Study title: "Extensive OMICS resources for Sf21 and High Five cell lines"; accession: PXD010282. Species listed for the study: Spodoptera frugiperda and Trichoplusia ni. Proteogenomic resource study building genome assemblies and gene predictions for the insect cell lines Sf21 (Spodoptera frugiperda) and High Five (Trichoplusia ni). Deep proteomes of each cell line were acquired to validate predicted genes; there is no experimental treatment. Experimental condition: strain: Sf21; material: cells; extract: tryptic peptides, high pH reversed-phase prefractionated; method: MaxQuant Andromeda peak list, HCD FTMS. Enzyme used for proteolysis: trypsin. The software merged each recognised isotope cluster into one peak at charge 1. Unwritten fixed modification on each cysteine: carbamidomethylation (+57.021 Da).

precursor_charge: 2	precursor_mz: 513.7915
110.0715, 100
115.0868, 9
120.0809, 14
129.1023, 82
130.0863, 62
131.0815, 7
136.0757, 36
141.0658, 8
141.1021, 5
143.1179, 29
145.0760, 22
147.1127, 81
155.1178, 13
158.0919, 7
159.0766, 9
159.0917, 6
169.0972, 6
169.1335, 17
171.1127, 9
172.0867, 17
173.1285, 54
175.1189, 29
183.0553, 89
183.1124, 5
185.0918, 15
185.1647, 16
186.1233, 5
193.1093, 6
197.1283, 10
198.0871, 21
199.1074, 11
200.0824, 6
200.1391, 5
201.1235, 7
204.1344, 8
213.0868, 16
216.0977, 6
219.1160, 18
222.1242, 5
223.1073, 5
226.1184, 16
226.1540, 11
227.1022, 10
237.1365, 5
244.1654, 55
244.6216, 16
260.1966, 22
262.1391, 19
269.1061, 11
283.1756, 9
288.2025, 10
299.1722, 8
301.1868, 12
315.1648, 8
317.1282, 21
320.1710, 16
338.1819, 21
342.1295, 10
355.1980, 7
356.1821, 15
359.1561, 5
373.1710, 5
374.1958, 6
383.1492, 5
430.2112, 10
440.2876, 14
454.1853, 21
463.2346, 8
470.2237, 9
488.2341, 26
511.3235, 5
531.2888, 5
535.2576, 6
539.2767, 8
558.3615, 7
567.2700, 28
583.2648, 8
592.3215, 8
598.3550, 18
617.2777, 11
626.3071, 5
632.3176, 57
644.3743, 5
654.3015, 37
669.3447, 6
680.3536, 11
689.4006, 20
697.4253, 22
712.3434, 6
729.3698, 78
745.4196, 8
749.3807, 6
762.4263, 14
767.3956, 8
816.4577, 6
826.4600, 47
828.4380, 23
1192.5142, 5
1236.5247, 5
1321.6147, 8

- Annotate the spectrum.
  147.1127 -> y1 +K; 260.1966 -> y2 +I; 558.3615 -> y5 +NAL; 689.4006 -> y6 +M; 826.4600 -> y7 +H; 201.1235 -> b2 +SL; 338.1819 -> b3 +H; 583.2648 -> b5 +MN; 654.3015 -> b6 +A; 129.1023 -> y1-H2O; 130.0863 -> y1-NH3; 183.1124 -> b2-H2O; 320.1710 -> b3-H2O; 749.3807 -> b7-H2O; 173.1285 -> a2; 626.3071 -> a6; 299.1722 -> int NAL; 317.1282 -> int MNA; 383.1492 -> int HMN; 430.2112 -> int MNAL; 454.1853 -> int HMNA; 110.0715 -> H immonium

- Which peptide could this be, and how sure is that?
  SLHMNALIK [secure]

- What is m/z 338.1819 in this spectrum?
  Ion b3 is the peak at m/z 338.1819: the first 3 residues (SLH), charge 1+.

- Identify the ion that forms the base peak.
  The ion H immonium accounts for m/z 110.0715: the immonium ion of histidine.